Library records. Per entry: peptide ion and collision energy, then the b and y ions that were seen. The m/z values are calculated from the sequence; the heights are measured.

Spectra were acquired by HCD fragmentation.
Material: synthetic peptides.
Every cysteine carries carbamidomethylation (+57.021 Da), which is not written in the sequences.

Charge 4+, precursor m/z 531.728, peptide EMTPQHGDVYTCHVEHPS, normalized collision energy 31
106.050 4 y(1)
203.103 100 y(2)
261.090 6 b(2)
340.162 6 y(3)
353.169 8 y(6)^2
410.185 1 y(10)^3
433.185 5 y(7)^2
469.204 7 y(4)
483.709 10 y(8)^2
498.216 2 b(9)^2
513.221 10 y(13)^3
555.907 4 y(14)^3
565.240 14 y(9)^2
568.273 10 y(5)
588.258 75 y(15)^3
614.774 9 y(10)^2
621.941 25 y(16)^3
672.288 2 y(11)^2
700.799 11 y(12)^2
705.331 10 y(6)
724.308 2 b(6)
769.328 27 y(13)^2
781.330 10 b(7)
833.357 1 y(14)^2
865.362 4 y(7)
881.884 2 y(15)^2
966.410 4 y(8)
1129.473 2 y(9)

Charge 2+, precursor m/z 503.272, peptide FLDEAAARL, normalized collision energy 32
261.160 13 b(2)
288.203 1 y(2)
359.240 4 y(3)
376.187 6 b(3)
430.277 11 y(4)
501.314 23 y(5)
630.357 23 y(6)
745.384 100 y(7)
858.468 14 y(8)

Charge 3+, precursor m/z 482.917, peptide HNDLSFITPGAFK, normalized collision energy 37
147.113 24 y(1)
252.109 36 b(2)
260.150 29 y(5)^2
294.181 38 y(2)
310.674 3 y(6)^2
365.218 13 y(3)
367.136 46 b(3)
422.240 35 y(4)
464.730 3 b(8)^2
480.220 30 b(4)
519.293 100 y(5)
567.252 30 b(5)
620.340 40 y(6)
714.321 32 b(6)
733.424 8 y(7)
827.405 3 b(7)
880.493 2 y(8)

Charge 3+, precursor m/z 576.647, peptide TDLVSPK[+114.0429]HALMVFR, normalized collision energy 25
175.119 2 y(1)
217.082 19 b(2)
322.187 1 y(2)
330.166 25 b(3)
421.256 2 y(3)
429.234 6 b(4)
437.242 1 y(7)^2
516.266 2 b(5)
532.280 1 b(9)^2
552.296 4 y(4)
558.311 4 y(8)^2
606.837 45 y(9)^2
650.353 100 y(10)^2
665.380 4 y(5)
699.887 50 y(11)^2
736.417 4 y(6)
756.429 37 y(12)^2
813.943 8 y(13)^2
873.476 5 y(7)
1212.667 1 y(9)

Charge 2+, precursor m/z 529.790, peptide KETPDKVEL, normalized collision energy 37
132.102 58 y(1)
258.145 58 b(2)
261.145 17 y(2)
350.697 12 y(6)^2
359.193 67 b(3)
464.243 17 b(8)^2
488.308 42 y(4)
571.272 100 b(5)
603.335 12 y(5)
699.367 79 b(6)
700.388 96 y(6)
798.436 25 b(7)
801.435 46 y(7)
930.478 21 y(8)

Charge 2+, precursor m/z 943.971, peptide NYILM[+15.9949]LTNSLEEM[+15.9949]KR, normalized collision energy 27
175.119 25 y(1)
278.114 75 b(2)
391.198 100 b(3)
450.249 6 y(3)
504.282 19 b(4)
579.292 12 y(4)
651.317 25 b(5)
692.334 12 y(11)^2
708.334 12 y(5)
748.876 38 y(12)^2
764.401 12 b(6)
805.418 31 y(13)^2
821.419 12 y(6)
908.451 25 y(7)
1022.494 31 y(8)
1123.541 62 y(9)
1236.625 50 y(10)
1383.661 31 y(11)
1496.745 38 y(12)
1609.829 6 y(13)

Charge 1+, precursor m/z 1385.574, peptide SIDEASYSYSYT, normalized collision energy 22
370.161 3 y(3)
445.193 3 b(4)
516.230 25 b(5)
533.224 6 y(4)
603.262 27 b(6)
620.256 16 y(5)
766.325 70 b(7)
783.320 46 y(6)
853.357 79 b(8)
870.352 43 y(7)
941.389 16 y(8)
1016.421 79 b(9)
1070.431 6 y(9)
1103.453 100 b(10)
1185.458 16 y(10)
1266.516 59 b(11)

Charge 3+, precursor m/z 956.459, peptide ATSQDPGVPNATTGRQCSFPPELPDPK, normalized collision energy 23
244.166 25 y(2)
388.183 4 b(4)
503.210 25 b(5)
756.352 33 b(8)
892.477 8 y(8)
1056.513 100 y(19)^2
1134.557 4 y(21)^2
1183.084 71 y(22)^2
1240.580 17 b(13)

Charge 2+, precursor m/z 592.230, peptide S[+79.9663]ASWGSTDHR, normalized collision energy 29
175.119 13 y(1)
239.043 8 b(2)
312.178 71 y(2)
326.075 11 b(3)
427.205 3 y(3)
429.696 17 y(7)^2
473.212 22 y(8)^2
508.731 5 y(9)^2
528.253 10 y(4)
615.284 18 y(5)
672.306 100 y(6)
858.385 41 y(7)
945.417 8 y(8)

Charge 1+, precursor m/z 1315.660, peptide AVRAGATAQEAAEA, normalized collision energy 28
398.251 38 b(4)
526.310 8 b(6)
627.357 9 b(7)
698.394 15 b(8)
826.453 10 b(9)
955.496 87 b(10)
1026.533 8 b(11)
1226.612 100 b(13)
1244.623 73 y(13)

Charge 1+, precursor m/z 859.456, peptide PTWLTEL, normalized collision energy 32
199.108 39 b(2)
261.145 4 y(2)
362.192 11 y(3)
385.187 100 b(3)
475.276 3 y(4)
498.271 28 b(4)
599.319 10 b(5)
661.356 4 y(5)
728.361 11 b(6)

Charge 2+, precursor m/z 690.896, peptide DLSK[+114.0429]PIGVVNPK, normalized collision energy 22
229.118 4 b(2)
244.166 8 y(2)
316.150 2 b(3)
358.208 6 y(3)
457.277 4 y(4)
533.324 16 y(9)^2
556.345 2 y(5)
558.288 27 b(4)
576.840 35 y(10)^2
613.367 9 y(6)
633.382 7 y(11)^2
726.451 2 y(7)
768.425 5 b(6)
823.504 100 y(8)
924.515 2 b(8)
1023.583 4 b(9)
1065.641 3 y(9)
1137.626 6 b(10)
1152.674 4 y(10)